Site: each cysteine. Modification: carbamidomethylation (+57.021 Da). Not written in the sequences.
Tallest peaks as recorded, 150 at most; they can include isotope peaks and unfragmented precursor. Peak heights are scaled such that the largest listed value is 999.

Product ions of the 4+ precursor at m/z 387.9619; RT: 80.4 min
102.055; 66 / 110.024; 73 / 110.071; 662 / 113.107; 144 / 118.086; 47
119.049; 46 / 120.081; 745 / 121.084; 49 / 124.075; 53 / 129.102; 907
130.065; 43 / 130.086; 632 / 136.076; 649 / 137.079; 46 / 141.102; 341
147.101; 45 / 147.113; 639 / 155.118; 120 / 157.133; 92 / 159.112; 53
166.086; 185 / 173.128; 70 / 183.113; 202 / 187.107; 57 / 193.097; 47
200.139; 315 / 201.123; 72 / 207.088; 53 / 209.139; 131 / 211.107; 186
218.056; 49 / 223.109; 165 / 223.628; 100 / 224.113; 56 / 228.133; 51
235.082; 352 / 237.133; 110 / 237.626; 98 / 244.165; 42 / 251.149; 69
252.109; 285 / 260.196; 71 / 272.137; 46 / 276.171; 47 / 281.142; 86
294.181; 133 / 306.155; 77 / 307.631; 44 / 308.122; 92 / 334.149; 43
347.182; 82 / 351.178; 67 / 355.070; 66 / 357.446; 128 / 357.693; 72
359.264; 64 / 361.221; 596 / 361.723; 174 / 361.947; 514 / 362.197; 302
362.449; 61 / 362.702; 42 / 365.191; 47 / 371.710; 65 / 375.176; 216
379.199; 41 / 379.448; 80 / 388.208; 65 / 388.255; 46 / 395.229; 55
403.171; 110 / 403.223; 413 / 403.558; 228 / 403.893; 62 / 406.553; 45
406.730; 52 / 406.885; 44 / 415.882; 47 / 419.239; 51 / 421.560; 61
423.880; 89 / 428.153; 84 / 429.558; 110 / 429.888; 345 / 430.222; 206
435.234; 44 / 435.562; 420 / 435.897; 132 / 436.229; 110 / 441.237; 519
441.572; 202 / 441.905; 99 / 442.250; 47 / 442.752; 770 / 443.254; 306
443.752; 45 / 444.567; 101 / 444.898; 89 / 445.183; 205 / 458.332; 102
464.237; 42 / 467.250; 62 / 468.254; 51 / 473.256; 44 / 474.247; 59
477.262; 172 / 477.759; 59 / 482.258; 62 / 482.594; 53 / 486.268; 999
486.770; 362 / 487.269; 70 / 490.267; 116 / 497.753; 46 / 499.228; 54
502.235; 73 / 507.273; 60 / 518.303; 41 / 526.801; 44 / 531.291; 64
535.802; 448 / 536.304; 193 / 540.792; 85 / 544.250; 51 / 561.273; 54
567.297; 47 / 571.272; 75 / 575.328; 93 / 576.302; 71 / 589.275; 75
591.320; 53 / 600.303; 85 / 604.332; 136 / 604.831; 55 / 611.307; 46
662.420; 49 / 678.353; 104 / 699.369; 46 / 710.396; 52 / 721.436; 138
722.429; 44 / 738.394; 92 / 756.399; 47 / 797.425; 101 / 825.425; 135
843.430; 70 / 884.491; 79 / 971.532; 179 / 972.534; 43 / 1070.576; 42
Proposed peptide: NLNHVSYGRLTFK
Confidence in the match: 0.99
Modified residues: none; Chemical formula: C70H109N21O19; Error: -1.5 ppm; Explained intensity: 57%; Bond coverage: 9 of 12; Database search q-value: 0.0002; Stretches of unproven order: N1-L2, G8-L10
Identified fragments:
y1	147.113
y2	294.181
y3	395.229
y6	721.436
y6^2+	361.221
y7	884.491
y7^2+	442.752
y8	971.532
y8^2+	486.268
y9^2+	535.802
y10^2+	604.332
y10^3+	403.223
y11^3+	441.237
b2	228.133
y1-18	129.102
y1-17	130.086
y2-18	276.171
y8-18^2+	477.262
y9-18^2+	526.801
b2-17	211.107
b5-17	561.273
b5-17^2+	281.142
a2	200.139
int VS-28	159.112
int VS	187.107
int HV-28	209.139
int NH-28	224.113
int HV	237.133
int NH	252.109
int SYG	308.122
int NHV	351.178
int LNH	365.191
imm. H	110.071
imm. F	120.081
imm. Y	136.076
imm. F isotope	121.084
imm. Y isotope	137.079
y6^2+ isotope	361.723
y10^3+ isotope	403.558
y10^3+ 2nd isotope	403.893
y11^3+ isotope	441.572
y11^3+ 2nd isotope	441.905
y7^2+ isotope	443.254
y7^2+ 2nd isotope	443.752
y8-18^2+ isotope	477.759
y8^2+ isotope	486.770
y8^2+ 2nd isotope	487.269
y9^2+ isotope	536.304
y10^2+ isotope	604.831
y8 isotope	972.534

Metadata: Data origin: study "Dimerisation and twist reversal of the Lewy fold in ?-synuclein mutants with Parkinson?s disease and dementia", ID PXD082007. The sample comes from Homo sapiens. Experimental condition: material: brain; extract: sarkosyl-insoluble fraction; method: label-free LC-MS/MS, Q Exactive Plus. Protein digestion was performed with trypsin. Dissociation method: HCD.